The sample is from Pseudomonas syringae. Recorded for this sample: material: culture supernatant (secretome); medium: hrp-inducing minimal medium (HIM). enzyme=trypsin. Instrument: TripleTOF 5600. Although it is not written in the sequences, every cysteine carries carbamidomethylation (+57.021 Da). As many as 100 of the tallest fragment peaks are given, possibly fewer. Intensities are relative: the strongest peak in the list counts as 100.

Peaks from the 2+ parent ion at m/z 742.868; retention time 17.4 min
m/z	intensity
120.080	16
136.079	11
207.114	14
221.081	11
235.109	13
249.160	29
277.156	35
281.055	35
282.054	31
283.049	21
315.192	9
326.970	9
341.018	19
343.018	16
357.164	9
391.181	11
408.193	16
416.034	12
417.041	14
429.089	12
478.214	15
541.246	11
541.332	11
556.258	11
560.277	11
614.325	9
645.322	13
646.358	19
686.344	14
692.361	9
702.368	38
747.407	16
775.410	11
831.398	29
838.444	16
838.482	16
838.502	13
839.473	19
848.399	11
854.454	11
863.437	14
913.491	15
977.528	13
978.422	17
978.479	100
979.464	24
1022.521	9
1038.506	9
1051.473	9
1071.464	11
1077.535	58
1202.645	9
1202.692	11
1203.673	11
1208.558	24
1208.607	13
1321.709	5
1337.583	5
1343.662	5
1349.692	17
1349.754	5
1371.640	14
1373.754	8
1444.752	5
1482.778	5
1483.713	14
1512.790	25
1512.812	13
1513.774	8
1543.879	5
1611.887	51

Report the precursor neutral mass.
The expression (m/z − 1.00728) × 2 evaluates to 1483.721 Da.

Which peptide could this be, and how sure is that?
LYMVFEGNVAGER
Assignment confidence: very high, 99%
Alternatives: nothing close

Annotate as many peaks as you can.
120.080 imm F, 249.160 a2, 277.156 b2, 408.193 b3, 541.246 int(YMVF), 645.322 y6, 831.398 y8, 978.479 y9, 1077.535 y10, 1208.558 y11, 1371.640 y12